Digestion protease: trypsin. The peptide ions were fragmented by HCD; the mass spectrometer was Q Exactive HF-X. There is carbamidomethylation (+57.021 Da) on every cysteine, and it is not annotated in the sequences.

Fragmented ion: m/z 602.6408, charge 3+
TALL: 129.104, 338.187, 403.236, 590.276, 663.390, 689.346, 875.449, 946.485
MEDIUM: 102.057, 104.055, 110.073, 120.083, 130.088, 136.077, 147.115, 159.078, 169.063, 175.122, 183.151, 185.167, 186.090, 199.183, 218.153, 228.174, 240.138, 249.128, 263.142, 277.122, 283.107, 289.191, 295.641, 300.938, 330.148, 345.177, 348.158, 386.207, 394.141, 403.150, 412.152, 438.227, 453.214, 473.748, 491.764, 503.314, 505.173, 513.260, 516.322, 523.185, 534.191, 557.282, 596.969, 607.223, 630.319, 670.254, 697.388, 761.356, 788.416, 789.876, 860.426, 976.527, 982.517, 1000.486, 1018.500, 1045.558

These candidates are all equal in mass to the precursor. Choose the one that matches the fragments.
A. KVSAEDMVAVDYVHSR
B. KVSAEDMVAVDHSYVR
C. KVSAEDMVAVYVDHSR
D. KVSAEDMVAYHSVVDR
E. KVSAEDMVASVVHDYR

E (KVSAEDMVASVVHDYR).

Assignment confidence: secure
Marked peaks: 175.122 (y1), 338.187 (y2), 453.214 (y3), 590.276 (y4), 295.641 (y4^2), 689.346 (y5), 345.177 (y5^2), 788.416 (y6), 875.449 (y7), 438.227 (y7^2), 946.485 (y8), 473.748 (y8^2), 1045.558 (y9), 789.876 (y14^2), 228.174 (b2), 630.319 (b6), 761.356 (b7), 860.426 (b8), 1018.500 (b10), 1000.486 (b10-H2O), 596.969 (parent-NH3^3), 159.078 (int SA), 403.150 (int SAED), 102.057 (imm E), 104.055 (imm M), 110.073 (imm H), 136.077 (imm Y)